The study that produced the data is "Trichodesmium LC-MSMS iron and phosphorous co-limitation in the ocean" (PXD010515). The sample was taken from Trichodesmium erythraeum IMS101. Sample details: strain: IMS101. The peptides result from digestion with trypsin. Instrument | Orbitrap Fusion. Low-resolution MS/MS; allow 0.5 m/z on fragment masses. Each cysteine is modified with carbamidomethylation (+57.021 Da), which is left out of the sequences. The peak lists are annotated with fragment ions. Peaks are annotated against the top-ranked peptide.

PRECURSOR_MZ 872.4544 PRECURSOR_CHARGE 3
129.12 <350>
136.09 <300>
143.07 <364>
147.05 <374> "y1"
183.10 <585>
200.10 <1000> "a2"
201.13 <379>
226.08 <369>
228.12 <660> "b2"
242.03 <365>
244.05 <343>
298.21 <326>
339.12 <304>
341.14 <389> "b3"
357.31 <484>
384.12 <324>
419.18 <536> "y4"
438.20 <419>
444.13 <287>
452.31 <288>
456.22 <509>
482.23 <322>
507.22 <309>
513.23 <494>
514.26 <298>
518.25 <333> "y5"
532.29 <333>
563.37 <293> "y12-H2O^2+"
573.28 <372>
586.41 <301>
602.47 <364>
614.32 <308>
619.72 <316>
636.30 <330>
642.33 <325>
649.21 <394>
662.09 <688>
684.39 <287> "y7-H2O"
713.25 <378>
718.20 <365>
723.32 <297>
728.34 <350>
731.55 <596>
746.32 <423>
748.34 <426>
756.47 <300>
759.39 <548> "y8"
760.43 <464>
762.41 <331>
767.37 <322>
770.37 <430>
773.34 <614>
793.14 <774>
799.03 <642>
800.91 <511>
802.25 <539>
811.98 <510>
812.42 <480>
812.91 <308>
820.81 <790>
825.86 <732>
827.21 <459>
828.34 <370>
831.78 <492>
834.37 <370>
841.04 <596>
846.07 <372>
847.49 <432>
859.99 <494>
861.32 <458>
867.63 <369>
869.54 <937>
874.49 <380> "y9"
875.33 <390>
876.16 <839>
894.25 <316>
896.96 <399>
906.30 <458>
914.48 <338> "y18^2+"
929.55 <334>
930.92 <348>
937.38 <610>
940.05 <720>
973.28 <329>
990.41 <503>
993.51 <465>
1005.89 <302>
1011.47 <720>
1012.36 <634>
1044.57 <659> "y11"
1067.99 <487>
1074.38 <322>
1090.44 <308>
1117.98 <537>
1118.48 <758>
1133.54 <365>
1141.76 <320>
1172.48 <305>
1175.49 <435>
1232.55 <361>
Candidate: QVLNSVFLHESM[Oxidation]AVGLDGAIVSANK
Reliability: medium, 80%
Not ruled out: VQLNSVFLHESM[Oxidation]AVGLDGAIVSANK, very low, 10%
These differ by one swap of neighbours.
Precursor neutral mass: 2614.341 Da